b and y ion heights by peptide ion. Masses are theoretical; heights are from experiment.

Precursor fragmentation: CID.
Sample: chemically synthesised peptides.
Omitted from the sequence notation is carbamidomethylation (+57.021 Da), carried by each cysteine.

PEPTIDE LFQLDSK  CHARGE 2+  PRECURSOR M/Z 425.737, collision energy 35
```
{"mz": 590.314, "i": 100} y_5+
{"mz": 261.160, "i": 34} b_2+
{"mz": 234.145, "i": 24} y_2+
{"mz": 617.329, "i": 22} b_5+
{"mz": 462.256, "i": 18} y_4+
{"mz": 737.383, "i": 14} y_6+
{"mz": 389.218, "i": 11} b_3+
{"mz": 369.195, "i": 5} y_6++
{"mz": 349.172, "i": 5} y_3+
{"mz": 704.361, "i": 3} b_6+
{"mz": 502.302, "i": 3} b_4+
{"mz": 147.113, "i": 3} y_1+
```

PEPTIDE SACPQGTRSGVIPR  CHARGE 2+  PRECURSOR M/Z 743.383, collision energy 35
```
{"mz": 1214.595, "i": 100} b_12+
{"mz": 628.378, "i": 73} y_6+
{"mz": 272.172, "i": 69} y_2+
{"mz": 584.333, "i": 61} y_11++
{"mz": 1101.511, "i": 37} b_11+
{"mz": 858.389, "i": 31} b_8+
{"mz": 664.349, "i": 28} y_12++
{"mz": 1311.647, "i": 27} b_13+
{"mz": 541.346, "i": 26} y_5+
{"mz": 601.240, "i": 24} b_6+
{"mz": 385.256, "i": 23} y_3+
{"mz": 471.778, "i": 21} y_9++
{"mz": 702.288, "i": 21} b_7+
{"mz": 1002.442, "i": 16} b_10+
{"mz": 945.421, "i": 14} b_9+
{"mz": 544.218, "i": 13} b_5+
{"mz": 784.479, "i": 12} y_7+
{"mz": 319.107, "i": 11} b_3+
{"mz": 1167.659, "i": 9} y_11+
{"mz": 443.267, "i": 9} y_8++
{"mz": 551.259, "i": 9} b_11++
{"mz": 885.526, "i": 8} y_8+
{"mz": 942.548, "i": 8} y_9+
{"mz": 535.807, "i": 8} y_10++
{"mz": 484.324, "i": 8} y_4+
{"mz": 1070.607, "i": 7} y_10+
{"mz": 473.214, "i": 6} b_9++
{"mz": 416.160, "i": 4} b_4+
```

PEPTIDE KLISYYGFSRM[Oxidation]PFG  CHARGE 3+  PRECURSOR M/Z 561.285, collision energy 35
```
{"mz": 681.847, "i": 100} b_11++
{"mz": 710.329, "i": 21} y_6+
{"mz": 608.330, "i": 18} b_10++
{"mz": 730.374, "i": 18} b_12++
{"mz": 320.160, "i": 17} y_3+
{"mz": 467.196, "i": 12} y_4+
{"mz": 825.451, "i": 11} b_7+
{"mz": 457.713, "i": 11} y_8++
{"mz": 486.763, "i": 10} b_8++
{"mz": 530.279, "i": 9} b_9++
{"mz": 768.429, "i": 8} b_6+
{"mz": 803.908, "i": 8} b_13++
{"mz": 623.297, "i": 8} y_5+
{"mz": 605.366, "i": 8} b_5+
{"mz": 429.202, "i": 7} y_7++
{"mz": 539.245, "i": 6} y_9++
{"mz": 355.270, "i": 6} b_3+
{"mz": 355.668, "i": 6} y_6++
{"mz": 442.302, "i": 4} b_4+
{"mz": 914.419, "i": 4} y_8+
{"mz": 972.519, "i": 4} b_8+
{"mz": 413.229, "i": 3} b_7++
{"mz": 664.292, "i": 3} y_11++
{"mz": 857.397, "i": 3} y_7+
{"mz": 223.108, "i": 2} y_2+
{"mz": 384.718, "i": 2} b_6++
{"mz": 777.376, "i": 1} y_13++
{"mz": 242.186, "i": 1} b_2+
{"mz": 312.152, "i": 1} y_5++
{"mz": 303.186, "i": 1} b_5++
{"mz": 1059.551, "i": 1} b_9+
{"mz": 1215.652, "i": 1} b_10+
{"mz": 1077.482, "i": 1} y_9+
```

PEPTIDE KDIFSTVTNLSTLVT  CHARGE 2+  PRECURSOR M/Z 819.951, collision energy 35
```
{"mz": 760.422, "i": 100} b_14++
{"mz": 791.430, "i": 29} b_7+
{"mz": 710.888, "i": 28} b_13++
{"mz": 692.361, "i": 20} b_6+
{"mz": 848.472, "i": 14} y_8+
{"mz": 747.425, "i": 12} y_7+
{"mz": 1119.604, "i": 10} b_10+
{"mz": 1307.684, "i": 9} b_12+
{"mz": 1135.620, "i": 8} y_11+
{"mz": 1420.768, "i": 8} b_13+
{"mz": 654.346, "i": 8} b_12++
{"mz": 892.477, "i": 6} b_8+
{"mz": 947.541, "i": 6} y_9+
{"mz": 1006.520, "i": 6} b_9+
{"mz": 504.282, "i": 6} b_4+
{"mz": 633.382, "i": 5} y_6+
{"mz": 1206.636, "i": 5} b_11+
{"mz": 433.266, "i": 4} y_4+
{"mz": 591.314, "i": 3} b_5+
{"mz": 520.298, "i": 3} y_5+
{"mz": 603.822, "i": 3} b_11++
{"mz": 1048.589, "i": 3} y_10+
{"mz": 396.219, "i": 3} b_7++
{"mz": 446.742, "i": 3} b_8++
{"mz": 357.213, "i": 2} b_3+
{"mz": 560.306, "i": 2} b_10++
{"mz": 332.218, "i": 2} y_3+
{"mz": 1282.689, "i": 2} y_12+
{"mz": 244.129, "i": 1} b_2+
{"mz": 1395.773, "i": 1} y_13+
{"mz": 1519.837, "i": 1} b_14+
```

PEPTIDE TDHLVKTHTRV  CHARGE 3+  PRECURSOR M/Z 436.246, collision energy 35
```
{"mz": 477.298, "i": 100} y_8++
{"mz": 545.828, "i": 55} y_9++
{"mz": 420.756, "i": 44} y_7++
{"mz": 307.174, "i": 35} y_5++
{"mz": 375.235, "i": 24} y_3+
{"mz": 354.141, "i": 24} b_3+
{"mz": 371.222, "i": 23} y_6++
{"mz": 256.651, "i": 22} y_4++
{"mz": 512.294, "i": 22} y_4+
{"mz": 566.293, "i": 22} b_5+
{"mz": 613.342, "i": 19} y_5+
{"mz": 398.222, "i": 18} b_7++
{"mz": 467.225, "i": 18} b_4+
{"mz": 217.082, "i": 10} b_2+
{"mz": 694.388, "i": 9} b_6+
{"mz": 603.341, "i": 9} y_10++
{"mz": 466.751, "i": 7} b_8++
{"mz": 595.325, "i": 6} b_10++
{"mz": 741.437, "i": 3} y_6+
{"mz": 840.505, "i": 3} y_7+
{"mz": 274.187, "i": 2} y_2+
{"mz": 347.698, "i": 2} b_6++
{"mz": 517.275, "i": 1} b_9++
{"mz": 795.436, "i": 1} b_7+
{"mz": 953.589, "i": 1} y_8+
{"mz": 234.116, "i": 1} b_4++
{"mz": 932.495, "i": 1} b_8+
```